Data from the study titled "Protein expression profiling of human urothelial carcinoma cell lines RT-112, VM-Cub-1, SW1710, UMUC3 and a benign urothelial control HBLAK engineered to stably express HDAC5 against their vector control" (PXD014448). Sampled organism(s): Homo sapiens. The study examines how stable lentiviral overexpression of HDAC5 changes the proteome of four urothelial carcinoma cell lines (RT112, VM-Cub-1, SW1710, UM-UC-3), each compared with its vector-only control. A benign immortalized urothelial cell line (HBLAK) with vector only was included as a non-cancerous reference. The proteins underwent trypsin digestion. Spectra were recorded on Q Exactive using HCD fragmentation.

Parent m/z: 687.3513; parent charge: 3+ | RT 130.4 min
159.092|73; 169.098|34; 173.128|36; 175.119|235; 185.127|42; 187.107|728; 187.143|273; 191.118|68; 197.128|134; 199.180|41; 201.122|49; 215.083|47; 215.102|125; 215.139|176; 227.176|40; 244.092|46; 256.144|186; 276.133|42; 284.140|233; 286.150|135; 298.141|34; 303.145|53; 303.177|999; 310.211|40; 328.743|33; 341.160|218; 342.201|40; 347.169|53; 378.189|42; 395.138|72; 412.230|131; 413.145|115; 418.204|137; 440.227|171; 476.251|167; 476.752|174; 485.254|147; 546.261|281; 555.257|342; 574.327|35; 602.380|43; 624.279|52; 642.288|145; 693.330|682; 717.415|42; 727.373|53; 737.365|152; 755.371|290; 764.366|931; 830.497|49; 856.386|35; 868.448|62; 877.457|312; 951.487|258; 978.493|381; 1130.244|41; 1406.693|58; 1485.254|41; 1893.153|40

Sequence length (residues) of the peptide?
A total of 18 residues.

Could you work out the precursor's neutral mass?
2059.032 Da, which is the difference m/z − 1.00728 multiplied by 3.

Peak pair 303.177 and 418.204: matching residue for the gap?
For a gap of 115.027, the match is aspartate (D), with residue mass 115.027.

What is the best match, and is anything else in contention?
{"DVPWGVDSLITLAFQDQR": "99%"}

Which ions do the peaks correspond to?
y1 (175.119); y2 (303.177); y3 (418.204); y4 (546.261); y5 (693.330); y5(2+) (347.169); y6 (764.366); y7 (877.457); y8 (978.493); b2 (215.102); b5 (555.257); b8 (856.386); y2-NH3 (286.150); a2 (187.107); int(SL-CO) (173.128); int(LA) (185.127); int(IT-CO) (187.143); int(VP) (197.128); int(LI-CO) (199.180); int(SL) (201.122); int(IT) (215.139); int(LI) (227.176); int(QD) (244.092); int(PW-CO) (256.144); int(FQ) (276.133); int(PW) (284.140); int(PWG) (341.160); int(VPWG) (440.227); int(PWGVDS) (642.288); imm. W (159.092)

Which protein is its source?
Fascin (FSCN1, Q16658), residues 168 to 185.

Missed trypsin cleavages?
It has none.

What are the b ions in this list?
b2, b5 and b8.